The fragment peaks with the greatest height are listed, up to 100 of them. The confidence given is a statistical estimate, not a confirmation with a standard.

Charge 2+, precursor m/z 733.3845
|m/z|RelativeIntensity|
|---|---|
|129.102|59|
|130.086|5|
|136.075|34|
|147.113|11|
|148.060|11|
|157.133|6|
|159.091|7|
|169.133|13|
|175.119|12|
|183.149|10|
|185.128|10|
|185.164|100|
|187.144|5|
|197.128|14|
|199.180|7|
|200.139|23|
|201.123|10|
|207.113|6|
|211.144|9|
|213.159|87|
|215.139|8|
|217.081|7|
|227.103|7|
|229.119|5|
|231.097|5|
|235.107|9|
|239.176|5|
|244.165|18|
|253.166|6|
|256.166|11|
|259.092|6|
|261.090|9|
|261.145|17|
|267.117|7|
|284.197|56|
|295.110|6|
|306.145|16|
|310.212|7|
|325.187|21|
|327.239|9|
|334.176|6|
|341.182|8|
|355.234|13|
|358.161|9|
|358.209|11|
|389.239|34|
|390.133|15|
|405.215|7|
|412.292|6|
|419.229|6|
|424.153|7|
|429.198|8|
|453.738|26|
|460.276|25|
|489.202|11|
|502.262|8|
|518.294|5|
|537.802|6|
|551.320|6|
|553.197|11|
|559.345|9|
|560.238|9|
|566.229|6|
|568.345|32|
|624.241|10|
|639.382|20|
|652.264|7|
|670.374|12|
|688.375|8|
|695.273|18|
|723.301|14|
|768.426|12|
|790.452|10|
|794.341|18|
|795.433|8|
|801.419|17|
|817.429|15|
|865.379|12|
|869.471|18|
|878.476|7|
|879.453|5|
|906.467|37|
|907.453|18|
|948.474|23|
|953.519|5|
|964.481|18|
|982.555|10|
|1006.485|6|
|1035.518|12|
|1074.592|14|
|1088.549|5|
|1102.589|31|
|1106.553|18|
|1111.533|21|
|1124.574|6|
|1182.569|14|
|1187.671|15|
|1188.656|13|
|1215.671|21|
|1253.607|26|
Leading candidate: VLAAYMEEVAKIE (secure)
PTMs: none; Molecular formula: C66H108N14O21S; Order taken from the database: V1-L2
Peak annotations: 148.060 y1 | 261.145 y2 | 389.239 y3 | 460.276 y4 | 559.345 y5 | 817.429 y7 | 948.474 y8 | 1111.533 y9 | 1182.569 y10 | 1253.607 y11 | 213.159 b2 | 284.197 b3 | 355.234 b4 | 518.294 b5 | 1006.485 b9 | 670.374 y6-H2O | 185.164 a2 | 327.239 a4 | 256.166 internal-LAA | 306.145 internal-AAY | 358.161 internal-EEV | 390.133 internal-MEE | 412.292 internal-VAKI | 419.229 internal-LAAY | 424.153 internal-YME | 429.198 internal-EEVA | 489.202 internal-MEEV | 553.197 internal-YMEE | 136.075 Imm-Y

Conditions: The digestion used trypsin. The peptides were measured on Orbitrap Fusion Lumos.